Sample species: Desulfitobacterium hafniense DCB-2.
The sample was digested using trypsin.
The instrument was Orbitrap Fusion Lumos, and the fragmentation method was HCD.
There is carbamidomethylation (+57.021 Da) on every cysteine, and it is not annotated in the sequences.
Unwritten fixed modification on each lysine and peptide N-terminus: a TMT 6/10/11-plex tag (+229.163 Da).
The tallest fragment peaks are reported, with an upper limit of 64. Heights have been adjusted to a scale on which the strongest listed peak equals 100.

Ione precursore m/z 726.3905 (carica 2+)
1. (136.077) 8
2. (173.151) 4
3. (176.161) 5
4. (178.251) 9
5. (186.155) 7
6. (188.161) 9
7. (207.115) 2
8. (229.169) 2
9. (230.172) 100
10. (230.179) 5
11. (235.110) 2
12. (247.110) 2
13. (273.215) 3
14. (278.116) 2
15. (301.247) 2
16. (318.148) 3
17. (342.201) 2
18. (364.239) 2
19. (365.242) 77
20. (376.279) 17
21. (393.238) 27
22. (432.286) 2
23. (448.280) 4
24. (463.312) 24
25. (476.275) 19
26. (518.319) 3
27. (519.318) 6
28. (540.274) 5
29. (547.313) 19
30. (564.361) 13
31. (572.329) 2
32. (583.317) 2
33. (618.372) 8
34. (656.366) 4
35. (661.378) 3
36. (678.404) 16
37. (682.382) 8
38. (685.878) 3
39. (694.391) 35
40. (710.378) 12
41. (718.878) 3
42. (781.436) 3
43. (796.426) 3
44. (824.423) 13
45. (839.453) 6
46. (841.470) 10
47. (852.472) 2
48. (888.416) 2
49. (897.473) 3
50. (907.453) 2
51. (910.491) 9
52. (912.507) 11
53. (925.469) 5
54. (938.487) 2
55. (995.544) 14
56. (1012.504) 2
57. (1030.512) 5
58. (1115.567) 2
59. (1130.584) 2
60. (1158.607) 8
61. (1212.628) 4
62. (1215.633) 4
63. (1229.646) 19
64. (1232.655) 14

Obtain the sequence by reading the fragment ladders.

The precursor has m/z 726.3905 and charge 2+, which gives a neutral mass of 1450.766 Da.

For the y series, read from the C-terminus and start from water plus a proton (19.018):
y1 376.279: +357.261 = K(+229.16)
y2 463.312: +87.033 = S
y3 564.361: +101.049 = T
y4 678.404: +114.043 = N
y5 841.470: +163.066 = Y
y6 912.507: +71.037 = A
Last y ion to MH+: 539.27 = perhaps M(+15.99) + Y, after taking off the terminal +229.16 (order unknown)

From a start of one proton (1.007), the b ions read from the N-terminal end:
b1 393.238: +392.231 = Y with the terminal +229.16
b2 540.274: +147.036 = M(+15.99)
b(n) 888.416: +348.142 = a stretch that the mass alone does not identify
The last b ion falls 545.35 short of MH+ minus water, which corresponds to a stretch that the mass alone does not identify

Calculated mass 1450.753 Da; matched peptide YM[Oxidation]AYNTSK.

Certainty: almost certain, 99%
What each peak is: Y immonium 136.077 | intact tag 230.172 | a1 365.242 | y1 376.279 | b1 393.238 | y2 463.312 | b2-CH4SO 476.275 | b2 540.274 | b3-CH4SO 547.313 | y3 564.361 | a3 583.317 | y4-NH3 661.378 | y4 678.404 | precursor-CH4SO 2+ 694.391 | b4-CH4SO 710.378 | b5-CH4SO 824.423 | y5 841.470 | b5 888.416 | y6 912.507 | b6-CH4SO 925.469 | y7-CH4SO 995.544 | b7-CH4SO 1012.504